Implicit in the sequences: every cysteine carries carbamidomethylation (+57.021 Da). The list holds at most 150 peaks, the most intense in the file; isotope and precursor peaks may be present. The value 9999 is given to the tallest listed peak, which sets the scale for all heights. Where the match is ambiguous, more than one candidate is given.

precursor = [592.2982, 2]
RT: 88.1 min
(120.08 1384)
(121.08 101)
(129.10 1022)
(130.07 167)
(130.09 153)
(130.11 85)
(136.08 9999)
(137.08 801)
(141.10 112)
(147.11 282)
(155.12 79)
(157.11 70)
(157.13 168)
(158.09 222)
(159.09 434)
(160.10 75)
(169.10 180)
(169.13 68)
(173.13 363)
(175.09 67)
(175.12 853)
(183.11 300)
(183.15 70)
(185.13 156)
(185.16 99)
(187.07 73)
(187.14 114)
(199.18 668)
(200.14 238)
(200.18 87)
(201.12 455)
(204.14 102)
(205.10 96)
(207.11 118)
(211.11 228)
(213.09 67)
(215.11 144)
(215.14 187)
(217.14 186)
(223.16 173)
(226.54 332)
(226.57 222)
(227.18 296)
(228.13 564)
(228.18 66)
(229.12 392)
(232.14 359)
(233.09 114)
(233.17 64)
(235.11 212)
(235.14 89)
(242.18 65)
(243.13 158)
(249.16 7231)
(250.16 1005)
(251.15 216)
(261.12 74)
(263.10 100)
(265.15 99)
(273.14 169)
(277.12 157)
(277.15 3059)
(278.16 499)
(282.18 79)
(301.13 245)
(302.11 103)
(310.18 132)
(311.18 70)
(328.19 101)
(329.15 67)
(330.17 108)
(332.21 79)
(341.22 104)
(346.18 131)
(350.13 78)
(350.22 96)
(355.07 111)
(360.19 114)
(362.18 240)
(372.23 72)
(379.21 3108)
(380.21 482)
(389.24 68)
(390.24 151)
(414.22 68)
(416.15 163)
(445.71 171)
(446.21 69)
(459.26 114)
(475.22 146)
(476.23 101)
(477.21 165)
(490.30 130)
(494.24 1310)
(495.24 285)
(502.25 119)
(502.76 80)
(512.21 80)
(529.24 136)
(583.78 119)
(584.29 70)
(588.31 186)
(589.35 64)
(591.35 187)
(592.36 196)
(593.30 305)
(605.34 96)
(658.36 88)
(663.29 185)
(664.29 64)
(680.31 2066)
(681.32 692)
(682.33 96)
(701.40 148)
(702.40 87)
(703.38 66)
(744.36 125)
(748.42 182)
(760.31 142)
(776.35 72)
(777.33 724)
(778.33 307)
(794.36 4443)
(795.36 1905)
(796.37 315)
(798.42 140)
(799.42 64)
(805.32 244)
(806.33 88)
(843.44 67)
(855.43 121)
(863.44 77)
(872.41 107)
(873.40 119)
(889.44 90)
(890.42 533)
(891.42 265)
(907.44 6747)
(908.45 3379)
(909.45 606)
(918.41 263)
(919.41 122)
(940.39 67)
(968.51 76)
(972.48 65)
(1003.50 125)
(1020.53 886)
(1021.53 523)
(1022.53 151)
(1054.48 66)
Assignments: 175.12 -> y(1); 232.14 -> y(2); 379.21 -> y(3); 494.24 -> y(4); 680.31 -> y(5); 794.36 -> y(6); 907.44 -> y(7); 1020.53 -> y(8); 277.15 -> b(2); 390.24 -> b(3); 157.11 -> y(1)-18; 158.09 -> y(1)-17; 215.11 -> y(2)-17; 362.18 -> y(3)-17; 476.23 -> y(4)-18; 477.21 -> y(4)-17; 663.29 -> y(5)-17; 776.35 -> y(6)-18; 777.33 -> y(6)-17; 889.44 -> y(7)-18; 890.42 -> y(7)-17; 445.71 -> y(7)-17^2; 1003.50 -> y(8)-17; 372.23 -> b(3)-18; 249.16 -> a(2); 583.78 -> prec-17^2; 199.18 -> internal-LL-28; 200.14 -> internal-LN-28; 205.10 -> internal-FG; 227.18 -> internal-LL; 228.13 -> internal-LN; 235.11 -> internal-DF-28; 263.10 -> internal-DF; 273.14 -> internal-NW-28; 301.13 -> internal-NW; 302.11 -> internal-WD; 341.22 -> internal-LLN; 414.22 -> internal-LNW; 416.15 -> internal-NWD; 529.24 -> internal-LNWD; 120.08 -> Imm-F; 136.08 -> Imm-Y; 159.09 -> Imm-W; 121.08 -> Imm-F+i; 137.08 -> Imm-Y+i; 160.10 -> Imm-W+i; 200.18 -> internal-LL-28+i; 228.18 -> internal-LL+i; 250.16 -> a(2)+i; 278.16 -> b(2)+i; 380.21 -> y(3)+i; 446.21 -> y(7)-17^2+i; 495.24 -> y(4)+i; 584.29 -> prec-17^2+i; 664.29 -> y(5)-17+i; 681.32 -> y(5)+i; 682.33 -> y(5)+2i; 778.33 -> y(6)-17+i; 795.36 -> y(6)+i; 796.37 -> y(6)+2i; 891.42 -> y(7)-17+i; 908.45 -> y(7)+i; 909.45 -> y(7)+2i; 1021.53 -> y(8)+i; 1022.53 -> y(8)+2i
Likeliest peptide: YLLNWDFGR
Probability: 0.99
Other possibilities: n/a
PTMs: none
Elemental formula: C57H78N14O14
Precursor mass error: -0.3 ppm
Backbone bonds with an ion: 8 of 8
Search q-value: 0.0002
Protein match: Transcription antitermination protein NusB (nusB, H9UAD2)
Location: 67-75
Organism: Fervidobacterium pennivorans
Neutral mass: 1182.582 Da

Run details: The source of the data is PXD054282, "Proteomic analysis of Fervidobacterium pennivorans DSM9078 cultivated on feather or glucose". Sample: Fervidobacterium pennivorans DSM 9078. The digesting enzyme was trypsin. Instrument for these spectra: Orbitrap Exploris 480.